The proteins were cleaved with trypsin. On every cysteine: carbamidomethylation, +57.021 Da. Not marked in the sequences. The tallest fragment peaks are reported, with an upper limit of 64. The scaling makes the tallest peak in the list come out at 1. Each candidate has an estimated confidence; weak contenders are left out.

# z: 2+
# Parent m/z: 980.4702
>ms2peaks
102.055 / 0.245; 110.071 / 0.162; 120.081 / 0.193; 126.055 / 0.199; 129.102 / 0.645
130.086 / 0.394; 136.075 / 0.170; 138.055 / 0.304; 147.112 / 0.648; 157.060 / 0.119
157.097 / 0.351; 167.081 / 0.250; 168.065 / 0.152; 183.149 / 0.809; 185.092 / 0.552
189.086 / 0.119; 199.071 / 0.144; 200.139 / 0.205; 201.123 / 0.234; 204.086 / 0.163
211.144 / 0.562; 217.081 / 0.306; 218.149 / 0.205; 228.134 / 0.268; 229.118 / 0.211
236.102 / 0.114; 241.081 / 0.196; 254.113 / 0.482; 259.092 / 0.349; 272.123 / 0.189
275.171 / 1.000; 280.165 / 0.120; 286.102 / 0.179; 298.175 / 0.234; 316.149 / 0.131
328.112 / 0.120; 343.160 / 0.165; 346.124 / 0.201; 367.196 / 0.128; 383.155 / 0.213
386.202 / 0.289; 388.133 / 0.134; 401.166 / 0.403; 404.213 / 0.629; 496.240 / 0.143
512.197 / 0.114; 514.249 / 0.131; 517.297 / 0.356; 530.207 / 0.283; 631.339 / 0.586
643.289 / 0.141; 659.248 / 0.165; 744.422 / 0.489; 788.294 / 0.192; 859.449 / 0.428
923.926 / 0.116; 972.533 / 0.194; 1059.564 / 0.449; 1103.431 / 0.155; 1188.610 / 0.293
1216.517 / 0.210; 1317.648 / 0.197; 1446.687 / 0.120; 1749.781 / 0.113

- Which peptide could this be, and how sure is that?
  #1 LPSSEEEESLDINIEGAK | confident

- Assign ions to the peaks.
  imm E 102.055, y1-H2O 129.102, y1-NH3 130.086, y1 147.112, int. PS-CO 157.097, int. PS-H2O 167.081, a2 183.149, int. PS 185.092, int. SE-CO 189.086, int. SE-H2O 199.071, y2-H2O 200.139, y2-NH3 201.123, b2 211.144, int. SE 217.081, y2 218.149, int. IN 228.134, int. LD 229.118, int. EE-H2O 241.081, int. PSS-H2O 254.113, int. EE 259.092, int. PSS 272.123, y3 275.171, b3-H2O 280.165, b3 298.175, int. SLD 316.149, int. SEE-H2O 328.112, int. DIN 343.160, int. SEE 346.124, b4-H2O 367.196, y4-H2O 386.202, int. EEE 388.133, int. PSSE 401.166, y4 404.213, b5-H2O 496.240, b5 514.249, y5 517.297, int. PSSEE 530.207, y6 631.339, b6 643.289, int. PSSEEE 659.248, y7 744.422, y8 859.449, y17^2+ 923.926, y9 972.533, y10 1059.564, y11 1188.610, b11 1216.517, y12 1317.648, y13 1446.687, y16 1749.781

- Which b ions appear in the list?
  b2, b3, b5, b6 and b11.

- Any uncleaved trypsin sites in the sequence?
  None were missed.

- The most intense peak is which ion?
  The m/z 275.171 peak is y3, meaning the last 3 residues (GAK), charge 1+.

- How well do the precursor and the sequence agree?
  The theoretical value, m/z 980.4733, yields a relative error of -3.2 ppm.